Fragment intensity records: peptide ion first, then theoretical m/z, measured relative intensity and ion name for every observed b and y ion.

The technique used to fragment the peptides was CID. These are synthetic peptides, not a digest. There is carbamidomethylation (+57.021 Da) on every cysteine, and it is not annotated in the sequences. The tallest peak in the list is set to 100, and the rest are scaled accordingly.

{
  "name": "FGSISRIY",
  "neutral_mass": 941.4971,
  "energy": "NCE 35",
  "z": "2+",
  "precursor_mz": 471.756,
  "masses": [182.081, 205.097, 292.129, 295.165, 324.677, 369.711, 381.219, 405.213, 451.266, 492.245, 538.298, 648.346, 651.382, 738.414, 761.430, 795.436],
  "heights": [35, 26, 22, 9, 3, 8, 20, 12, 18, 3, 100, 17, 34, 49, 66, 17],
  "ion": ["y1+", "b2+", "b3+", "y2+", "b6++", "y6++", "b7++", "b4+", "y3+", "b5+", "y4+", "b6+", "y5+", "y6+", "b7+", "y7+"]
}

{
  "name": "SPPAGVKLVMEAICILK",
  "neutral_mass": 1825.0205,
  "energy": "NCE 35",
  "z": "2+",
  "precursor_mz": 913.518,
  "masses": [282.145, 353.182, 373.281, 410.203, 425.263, 489.262, 490.784, 509.272, 533.312, 555.305, 590.823, 595.338, 637.367, 646.396, 647.365, 659.385, 708.919, 717.433, 727.381, 737.430, 750.451, 772.949, 783.923, 821.475, 840.465, 846.475, 849.519, 870.002, 977.516, 980.560, 1076.584, 1109.602, 1180.639, 1189.668, 1293.724, 1317.763, 1416.832, 1453.754, 1473.853, 1544.890, 1566.838, 1641.943, 1679.922],
  "heights": [9, 9, 9, 9, 9, 5, 2, 35, 27, 13, 9, 9, 22, 11, 16, 11, 13, 29, 27, 16, 60, 15, 29, 100, 27, 27, 76, 58, 40, 20, 45, 29, 22, 56, 33, 49, 11, 13, 13, 27, 22, 27, 11],
  "ion": ["b3+", "b4+", "y3+", "b5+", "b9++", "y8++", "b10++", "b6+", "y4+", "b11++", "b12++", "y10++", "b7+", "y5+", "b13++", "y11++", "y12++", "y6+", "b14++", "y13++", "b8+", "y14++", "b15++", "y15++", "b16++", "y7+", "b9+", "y16++", "y8+", "b10+", "y9+", "b11+", "b12+", "y10+", "b13+", "y11+", "y12+", "b14+", "y13+", "y14+", "b15+", "y15+", "b16+"]
}

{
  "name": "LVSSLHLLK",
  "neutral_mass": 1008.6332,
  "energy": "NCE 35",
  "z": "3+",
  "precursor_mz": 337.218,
  "masses": [147.113, 213.160, 319.187, 373.281, 399.248, 448.782],
  "heights": [1, 19, 4, 2, 100, 13],
  "ion": ["y1+", "b2+", "b6++", "y3+", "y7++", "y8++"]
}

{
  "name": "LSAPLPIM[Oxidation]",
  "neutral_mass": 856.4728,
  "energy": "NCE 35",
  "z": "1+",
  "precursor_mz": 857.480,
  "masses": [279.137, 376.190, 482.297, 489.274, 579.350, 586.327, 657.364, 692.434, 744.396],
  "heights": [2, 82, 4, 2, 2, 100, 36, 27, 2],
  "ion": ["y2+", "y3+", "b5+", "y4+", "b6+", "y5+", "y6+", "b7+", "y7+"]
}

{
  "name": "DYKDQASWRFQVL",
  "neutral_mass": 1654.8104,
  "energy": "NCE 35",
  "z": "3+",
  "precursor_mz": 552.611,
  "masses": [231.170, 361.161, 404.677, 468.259, 506.297, 575.767, 649.302, 650.278, 662.398, 689.367, 713.331, 721.315, 762.865, 848.478],
  "heights": [4, 1, 2, 2, 2, 3, 2, 1, 1, 3, 26, 1, 100, 1],
  "ion": ["y2+", "b6++", "b7++", "y7++", "y4+", "b9++", "b10++", "b5+", "y5+", "y11++", "b11++", "b6+", "b12++", "y6+"]
}

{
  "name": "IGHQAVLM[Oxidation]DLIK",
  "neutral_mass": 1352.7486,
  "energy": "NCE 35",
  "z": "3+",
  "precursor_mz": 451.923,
  "masses": [130.602, 147.113, 171.113, 254.137, 260.197, 303.672, 308.172, 318.175, 360.214, 373.281, 374.717, 424.252, 433.731, 436.230, 488.308, 491.245, 507.267, 523.799, 547.787, 592.329, 604.329, 606.336, 620.840, 635.343, 719.420, 748.427, 847.496, 981.482, 1094.566],
  "heights": [2, 6, 1, 4, 7, 28, 7, 5, 11, 6, 59, 16, 12, 8, 21, 15, 20, 5, 31, 2, 20, 52, 66, 63, 4, 100, 7, 1, 2],
  "ion": ["y2++", "y1+", "b2+", "b5++", "y2+", "b6++", "b3+", "y5++", "b7++", "y3+", "y6++", "y7++", "b8++", "b4+", "y4+", "b9++", "b5+", "y9++", "b10++", "y10++", "b11++", "b6+", "y11++", "y5+", "b7+", "y6+", "y7+", "b9+", "b10+"]
}

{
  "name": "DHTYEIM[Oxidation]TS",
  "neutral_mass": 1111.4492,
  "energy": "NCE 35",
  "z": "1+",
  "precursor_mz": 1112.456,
  "masses": [354.141, 467.217, 517.204, 596.260, 646.247, 759.323, 860.371, 906.366, 997.430, 1007.414],
  "heights": [4, 2, 8, 1, 50, 100, 12, 79, 23, 63],
  "ion": ["b3+", "y4+", "b4+", "y5+", "b5+", "y6+", "y7+", "b7+", "y8+", "b8+"]
}

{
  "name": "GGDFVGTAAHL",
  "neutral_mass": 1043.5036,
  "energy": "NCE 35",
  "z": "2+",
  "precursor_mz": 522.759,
  "masses": [230.077, 269.161, 340.198, 377.146, 408.224, 411.235, 457.212, 465.738, 476.214, 494.248, 512.283, 533.235, 569.304, 634.283, 668.373, 705.320, 776.357, 815.441, 913.416],
  "heights": [3, 5, 7, 11, 3, 12, 12, 4, 55, 4, 7, 4, 100, 6, 29, 5, 5, 4, 3],
  "ion": ["b3+", "y2+", "y3+", "b4+", "y8++", "y4+", "b10++", "y9++", "b5+", "y10++", "y5+", "b6+", "y6+", "b7+", "y7+", "b8+", "b9+", "y8+", "b10+"]
}

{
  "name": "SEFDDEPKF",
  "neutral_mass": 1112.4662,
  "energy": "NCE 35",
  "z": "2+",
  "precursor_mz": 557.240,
  "masses": [166.086, 217.082, 294.181, 364.150, 391.234, 449.203, 474.701, 479.177, 513.724, 520.277, 594.204, 635.304, 723.247, 750.330, 820.300, 897.399, 948.395],
  "heights": [2, 34, 3, 6, 30, 12, 4, 5, 2, 8, 7, 10, 16, 22, 2, 100, 9],
  "ion": ["y1+", "b2+", "y2+", "b3+", "y3+", "y7++", "b8++", "b4+", "y8++", "y4+", "b5+", "y5+", "b6+", "y6+", "b7+", "y7+", "b8+"]
}